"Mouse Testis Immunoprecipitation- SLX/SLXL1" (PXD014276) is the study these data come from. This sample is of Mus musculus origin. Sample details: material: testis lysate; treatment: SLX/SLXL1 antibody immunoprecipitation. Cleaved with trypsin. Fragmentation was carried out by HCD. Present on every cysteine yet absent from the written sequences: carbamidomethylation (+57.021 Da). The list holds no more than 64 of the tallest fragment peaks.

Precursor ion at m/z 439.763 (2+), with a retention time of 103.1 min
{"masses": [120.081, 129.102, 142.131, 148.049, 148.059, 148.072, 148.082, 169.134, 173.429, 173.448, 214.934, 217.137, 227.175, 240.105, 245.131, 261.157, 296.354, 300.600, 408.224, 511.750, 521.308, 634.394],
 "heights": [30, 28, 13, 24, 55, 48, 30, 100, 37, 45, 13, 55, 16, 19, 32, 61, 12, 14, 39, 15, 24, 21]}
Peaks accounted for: y2 +NK (261.157), y3 +F (408.224), y4 +L (521.308), y5 +I (634.394), b2 +LM (245.131), y1-H2O (129.102), a2 (217.137), Imm-F (120.081)
Call: LMILFNK
Estimated confidence: near certain, 98%
Not ruled out: none
Elemental formula: C42H71N9O9S | Monoisotopic mass: 877.5095 Da | Share of listed intensity explained: 40% | Backbone bonds with an ion: 4 of 6 | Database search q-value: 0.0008 | Observed mass: 877.511 Da | Order not fixed by the main ion series: L1-M2, N6-K7